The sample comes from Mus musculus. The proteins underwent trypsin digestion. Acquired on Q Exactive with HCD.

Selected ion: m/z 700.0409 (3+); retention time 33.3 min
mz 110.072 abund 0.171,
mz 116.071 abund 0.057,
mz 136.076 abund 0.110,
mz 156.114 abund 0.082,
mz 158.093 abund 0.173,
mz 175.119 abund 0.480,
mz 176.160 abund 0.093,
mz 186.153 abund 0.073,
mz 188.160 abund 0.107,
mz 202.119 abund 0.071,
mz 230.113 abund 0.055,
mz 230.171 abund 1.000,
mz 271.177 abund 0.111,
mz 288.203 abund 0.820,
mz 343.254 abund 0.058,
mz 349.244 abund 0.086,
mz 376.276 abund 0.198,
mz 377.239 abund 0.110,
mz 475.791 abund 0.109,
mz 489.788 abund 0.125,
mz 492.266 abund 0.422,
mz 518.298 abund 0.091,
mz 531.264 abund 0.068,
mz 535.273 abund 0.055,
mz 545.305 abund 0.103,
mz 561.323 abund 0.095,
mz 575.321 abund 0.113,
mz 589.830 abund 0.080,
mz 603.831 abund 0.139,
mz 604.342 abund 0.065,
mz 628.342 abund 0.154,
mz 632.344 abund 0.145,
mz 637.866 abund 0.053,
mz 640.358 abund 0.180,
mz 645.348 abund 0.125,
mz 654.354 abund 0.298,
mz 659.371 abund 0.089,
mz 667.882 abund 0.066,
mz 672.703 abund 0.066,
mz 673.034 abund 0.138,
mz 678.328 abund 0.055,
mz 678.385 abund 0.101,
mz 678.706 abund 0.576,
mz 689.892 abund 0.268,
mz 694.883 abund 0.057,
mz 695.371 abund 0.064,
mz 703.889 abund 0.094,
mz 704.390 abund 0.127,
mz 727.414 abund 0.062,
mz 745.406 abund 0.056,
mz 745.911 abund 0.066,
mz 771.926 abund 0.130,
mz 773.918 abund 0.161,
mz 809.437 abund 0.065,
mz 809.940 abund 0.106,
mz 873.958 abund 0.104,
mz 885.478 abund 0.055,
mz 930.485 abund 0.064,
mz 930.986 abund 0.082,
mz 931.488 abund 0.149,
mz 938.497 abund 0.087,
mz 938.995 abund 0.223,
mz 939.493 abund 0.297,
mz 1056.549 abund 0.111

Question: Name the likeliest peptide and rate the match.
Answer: (+229.16)-FDK(+229.16)EGNGTVM(+15.99)GAELR
Estimated confidence: 0.99

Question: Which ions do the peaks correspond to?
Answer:
| m/z | ion |
|---|---|
| 175.119 | y1 |
| 288.203 | y2 |
| 545.305 | y5 |
| 377.239 | b1 |
| 492.266 | b2 |
| 489.788 | b4^2 |
| 518.298 | b5^2 |
| 575.321 | b6^2 |
| 603.831 | b7^2 |
| 654.354 | b8^2 |
| 703.889 | b9^2 |
| 158.093 | y1-NH3 |
| 271.177 | y2-NH3 |
| 628.342 | y6-CH4SO |
| 727.414 | y7-CH4SO |
| 885.478 | y9-CH4SO |
| 1056.549 | y11-CH4SO |
| 645.348 | b8-H2O^2 |
| 694.883 | b9-H2O^2 |
| 695.371 | b9-NH3^2 |
| 349.244 | a1 |
| 678.706 | prec-CH4SO^3 |
| 230.171 | cleaved tag |
| 704.390 | b9^2 isotope |

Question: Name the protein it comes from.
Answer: Myosin light chain 3 (Myl3, P09542), residues 149 to 163 (not unique: other genes encoding it, 2).

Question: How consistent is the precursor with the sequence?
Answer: Theoretical m/z 700.0383; mass error +3.7 ppm.

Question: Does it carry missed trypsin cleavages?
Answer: The sequence shows 1: after K3.

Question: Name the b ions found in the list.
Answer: b1, b2, b4, b5, b6, b7, b8 and b9.